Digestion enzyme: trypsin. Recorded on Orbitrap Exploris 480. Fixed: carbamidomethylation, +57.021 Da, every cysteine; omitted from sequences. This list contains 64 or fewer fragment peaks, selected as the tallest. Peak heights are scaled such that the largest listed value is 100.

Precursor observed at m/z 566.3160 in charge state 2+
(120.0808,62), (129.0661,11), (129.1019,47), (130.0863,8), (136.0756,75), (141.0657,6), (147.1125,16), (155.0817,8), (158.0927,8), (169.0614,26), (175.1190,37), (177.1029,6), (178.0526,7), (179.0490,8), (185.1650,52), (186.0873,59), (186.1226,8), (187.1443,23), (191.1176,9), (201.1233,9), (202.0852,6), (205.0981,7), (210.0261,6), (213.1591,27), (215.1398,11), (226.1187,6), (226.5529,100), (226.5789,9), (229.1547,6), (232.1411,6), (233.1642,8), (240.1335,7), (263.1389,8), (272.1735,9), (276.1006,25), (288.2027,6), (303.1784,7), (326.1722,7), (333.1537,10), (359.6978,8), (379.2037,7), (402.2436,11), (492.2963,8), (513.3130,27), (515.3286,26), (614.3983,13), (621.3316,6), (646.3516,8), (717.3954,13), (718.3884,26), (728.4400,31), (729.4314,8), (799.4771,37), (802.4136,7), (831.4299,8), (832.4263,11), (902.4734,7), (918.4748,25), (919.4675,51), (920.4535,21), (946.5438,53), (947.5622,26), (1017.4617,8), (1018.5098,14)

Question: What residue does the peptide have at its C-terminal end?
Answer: R = arginine.

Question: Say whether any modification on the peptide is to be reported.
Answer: No reportable modification.

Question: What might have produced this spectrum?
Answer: {"GQFANVLVQR": "99%"}

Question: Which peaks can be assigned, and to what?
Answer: {"175.1190": "y1", "303.1784": "y2", "402.2436": "y3", "515.3286": "y4", "614.3983": "y5", "728.4400": "y6", "799.4771": "y7", "946.5438": "y8", "186.0873": "b2", "333.1537": "b3", "169.0614": "b2-NH3", "158.0927": "a2", "120.0808": "immonium F"}